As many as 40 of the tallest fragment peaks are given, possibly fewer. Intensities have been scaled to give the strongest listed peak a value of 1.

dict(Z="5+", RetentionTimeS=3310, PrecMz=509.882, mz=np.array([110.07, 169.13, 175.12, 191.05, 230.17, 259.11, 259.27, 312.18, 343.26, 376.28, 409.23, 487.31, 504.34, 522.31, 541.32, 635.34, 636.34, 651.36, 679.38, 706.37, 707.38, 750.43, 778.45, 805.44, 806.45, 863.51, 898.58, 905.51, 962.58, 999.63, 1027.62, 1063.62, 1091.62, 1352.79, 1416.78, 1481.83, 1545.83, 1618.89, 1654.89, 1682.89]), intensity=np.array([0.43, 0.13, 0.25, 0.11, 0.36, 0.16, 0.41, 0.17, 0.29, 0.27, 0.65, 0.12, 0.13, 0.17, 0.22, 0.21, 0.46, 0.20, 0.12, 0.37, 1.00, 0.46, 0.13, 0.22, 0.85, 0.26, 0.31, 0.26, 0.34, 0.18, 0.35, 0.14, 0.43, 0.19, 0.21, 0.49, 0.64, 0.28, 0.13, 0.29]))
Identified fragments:
mz,ion
110.07,immonium H
175.12,y1
230.17,whole tag
312.18,y2
343.26,b1
409.23,y3
522.31,y4
541.32,b3-CH4SO
651.36,y5
750.43,y6
863.51,y7
898.58,b4-CH4SO
962.58,b4
1027.62,b5-CH4SO
1063.62,a5
1091.62,b5
1352.79,b8-CH4SO
1416.78,b8
1481.83,b9-CH4SO
1545.83,b9
1618.89,b10-CH4SO
1654.89,a10
1682.89,b10
Candidate: (tmt)-LM(ox)N(deam)K(tmt)EPVEEHIVELPHR
Estimated probability: 99%
Elemental formula: C107[13C]8H187N27[15N]2O33S
Calculated monoisotopic mass: 2544.3776 Da
Intensity explained: 59%
Bond coverage: 12 of 16

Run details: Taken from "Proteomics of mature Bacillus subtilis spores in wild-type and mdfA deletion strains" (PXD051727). The origin of the sample is Bacillus subtilis PY79. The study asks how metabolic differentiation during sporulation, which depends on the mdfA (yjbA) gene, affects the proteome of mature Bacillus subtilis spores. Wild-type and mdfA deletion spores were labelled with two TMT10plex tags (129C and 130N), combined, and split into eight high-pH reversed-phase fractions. Sample details: strain: PY79; material: mature spores; extract: high pH reversed-phase peptide fraction; fraction: 2. For digestion, trypsin was used. Spectra were acquired on Orbitrap Fusion.